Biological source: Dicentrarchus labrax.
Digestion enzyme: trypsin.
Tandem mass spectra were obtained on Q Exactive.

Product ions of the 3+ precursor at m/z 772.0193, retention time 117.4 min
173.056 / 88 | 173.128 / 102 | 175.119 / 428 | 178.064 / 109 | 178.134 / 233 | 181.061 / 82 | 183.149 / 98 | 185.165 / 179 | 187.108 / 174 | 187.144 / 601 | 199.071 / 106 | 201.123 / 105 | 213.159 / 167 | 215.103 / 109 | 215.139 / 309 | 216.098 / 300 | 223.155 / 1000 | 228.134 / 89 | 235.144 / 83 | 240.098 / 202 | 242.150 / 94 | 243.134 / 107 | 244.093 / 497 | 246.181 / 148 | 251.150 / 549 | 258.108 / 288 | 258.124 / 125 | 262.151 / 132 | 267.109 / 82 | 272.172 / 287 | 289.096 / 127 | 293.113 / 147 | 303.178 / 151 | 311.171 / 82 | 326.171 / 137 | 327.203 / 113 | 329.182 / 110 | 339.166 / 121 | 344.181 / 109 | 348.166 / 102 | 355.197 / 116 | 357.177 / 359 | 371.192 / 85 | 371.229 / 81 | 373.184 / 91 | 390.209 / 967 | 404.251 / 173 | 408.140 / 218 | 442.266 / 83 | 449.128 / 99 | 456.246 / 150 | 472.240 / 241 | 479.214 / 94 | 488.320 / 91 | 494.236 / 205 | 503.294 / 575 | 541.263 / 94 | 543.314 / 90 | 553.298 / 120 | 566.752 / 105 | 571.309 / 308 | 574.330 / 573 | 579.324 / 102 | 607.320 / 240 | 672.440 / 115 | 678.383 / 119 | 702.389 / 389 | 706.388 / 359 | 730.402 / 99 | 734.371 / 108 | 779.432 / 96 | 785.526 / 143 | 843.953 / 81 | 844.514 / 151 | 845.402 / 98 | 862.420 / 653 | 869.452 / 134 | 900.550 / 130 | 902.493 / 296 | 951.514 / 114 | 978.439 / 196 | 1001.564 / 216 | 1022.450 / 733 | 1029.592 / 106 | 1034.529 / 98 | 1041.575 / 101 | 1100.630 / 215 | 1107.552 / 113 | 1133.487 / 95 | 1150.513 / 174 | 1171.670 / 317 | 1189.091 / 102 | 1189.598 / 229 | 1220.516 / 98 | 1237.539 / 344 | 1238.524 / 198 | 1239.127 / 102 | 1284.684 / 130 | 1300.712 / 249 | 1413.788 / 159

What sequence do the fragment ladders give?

The precursor ion (m/z 772.0193, charge 3+) has a neutral mass of 2313.036 Da.

Series: y; read from: C-terminus; start: water plus a proton (19.018):
y1 175.119: +156.101 = R
y2 303.178: +128.059 = Q
y3 390.209: +87.031 = S
y4 503.294: +113.085 = L/I
y5 574.330: +71.036 = A
y6 702.389: +128.059 = Q
y7 862.420: +160.031 = C(+57.02)
y8 1022.450: +160.030 = C(+57.02)
y9 1150.513: +128.063 = Q
y10 1237.539: +87.026 = S
Going from the last y ion to the whole peptide (MH+): 1076.50 = a gap, not read here

The b ladder begins at 1.007 (a proton) and is read from the N-terminus:
b2 215.139: +214.132 = a gap consistent with L/I + T
b3 344.181: +129.042 = E
b4 472.240: +128.059 = Q
b5 571.309: +99.069 = V
b6 734.371: +163.062 = Y
b8 978.439: +244.068 = a gap consistent with D + E

The complement of y 1237.539 lies 99.07 from b 978.439: V

So far the sequence reads {214.132}EQVY{244.068}VSQC(+57.02)C(+57.02)QALSQR, with masses in place of the unread parts. Leu and Ile weigh the same, so both are written L.

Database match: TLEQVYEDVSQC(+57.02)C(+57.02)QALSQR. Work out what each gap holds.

TL accounts for the 214.132 gap (calc. 214.132).
ED accounts for the 244.068 gap (calc. 244.070).
Whole peptide: calculated 2313.037 Da, measured 2313.036.

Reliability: 99%
Peak annotations:
175.119: y1
187.144: a2
215.139: b2
303.178: y2
311.171: int. LSQ-H2O
326.171: b3-H2O
329.182: int. LSQ
339.166: int. EQV-H2O
344.181: b3
357.177: int. EQV
371.192: int. LEQ
373.184: y3-NH3
390.209: y3
408.140: int. YED
449.128: int. QC(+57.02)C(+57.02)
472.240: b4
503.294: y4
543.314: a5
553.298: b5-H2O
566.752: y9-H2O++
571.309: b5
574.330: y5
702.389: y6
734.371: b6
845.402: b7-H2O
862.420: y7
978.439: b8
1022.450: y8
1133.487: y9-NH3
1150.513: y9
1220.516: y10-NH3
1237.539: y10